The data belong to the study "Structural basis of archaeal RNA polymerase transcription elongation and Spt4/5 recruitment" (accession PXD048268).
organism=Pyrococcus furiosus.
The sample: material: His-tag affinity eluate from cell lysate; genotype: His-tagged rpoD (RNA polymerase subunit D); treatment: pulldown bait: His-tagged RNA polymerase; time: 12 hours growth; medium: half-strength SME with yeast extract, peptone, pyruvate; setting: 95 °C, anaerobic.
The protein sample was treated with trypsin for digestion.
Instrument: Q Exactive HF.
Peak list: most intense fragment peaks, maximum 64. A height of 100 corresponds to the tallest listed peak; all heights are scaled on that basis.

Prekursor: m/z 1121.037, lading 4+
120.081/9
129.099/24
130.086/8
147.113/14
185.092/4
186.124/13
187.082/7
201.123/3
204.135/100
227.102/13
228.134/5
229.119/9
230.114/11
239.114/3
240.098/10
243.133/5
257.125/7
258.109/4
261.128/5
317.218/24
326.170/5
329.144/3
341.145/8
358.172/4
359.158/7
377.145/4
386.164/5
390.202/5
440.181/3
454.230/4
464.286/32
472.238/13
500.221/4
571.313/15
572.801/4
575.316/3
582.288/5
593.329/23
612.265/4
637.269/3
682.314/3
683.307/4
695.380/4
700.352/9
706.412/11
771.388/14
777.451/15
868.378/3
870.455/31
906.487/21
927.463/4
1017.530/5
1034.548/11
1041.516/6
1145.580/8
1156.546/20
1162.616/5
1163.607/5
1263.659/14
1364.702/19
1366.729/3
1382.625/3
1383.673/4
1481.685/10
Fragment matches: 147.11 -> y1 +K | 204.14 -> y2 +G | 317.22 -> y3 +I | 464.29 -> y4 +F | 593.33 -> y5 +E | 706.41 -> y6 +L | 777.45 -> y7 +A | 906.49 -> y8 +E | 1034.55 -> y9 +Q | 1162.62 -> y10 +Q | 1263.66 -> y11 +T | 1364.70 -> y12 +T | 359.16 -> b3 +DKD | 472.24 -> b4 +I | 571.31 -> b5 +V | 700.35 -> b6 +E | 771.39 -> b7 +A | 870.46 -> b8 +V | 1041.52 -> b10 +GN | 1156.55 -> b11 +D | 1382.63 -> b13 +PE | 130.09 -> y1-NH3 | 186.12 -> y2-H2O | 575.32 -> y5-H2O | 1017.53 -> y9-NH3 | 1145.58 -> y10-NH3 | 572.80 -> y10-H2O 2+ | 227.10 -> b2-NH3 | 341.15 -> b3-H2O | 454.23 -> b4-H2O | 683.31 -> b13-NH3 2+ | 201.12 -> int(DI-CO) | 228.13 -> int(VQ) | 229.12 -> int(DI) | 230.11 -> int(TQ) | 240.10 -> int(QE-H2O) | 243.13 -> int(LE) | 257.13 -> int(QQ) | 258.11 -> int(QE) | 261.13 -> int(IM[Oxidation]) | 326.17 -> int(PEV) | 329.14 -> int(QEA) | 358.17 -> int(TQQ) | 377.15 -> int(FDN) | 386.16 -> int(QQE) | 390.20 -> int(LEF) | 582.29 -> int(PEVQQ) | 120.08 -> imm(F)
Candidate peptides:
1. DKDIVEAVGNDPEVQQIM[Oxidation]FDNLEDASDITTQQEALEFIGK (very strong)
Mods: oxidation on M18; Elemental formula: C192H302N48O73S; Calculated monoisotopic mass: 4480.1116 Da; Intensity explained: 86%; Bonds covered: 21 of 39; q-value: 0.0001; Organism: Pyrococcus furiosus; Measured neutral mass: 4480.119 Da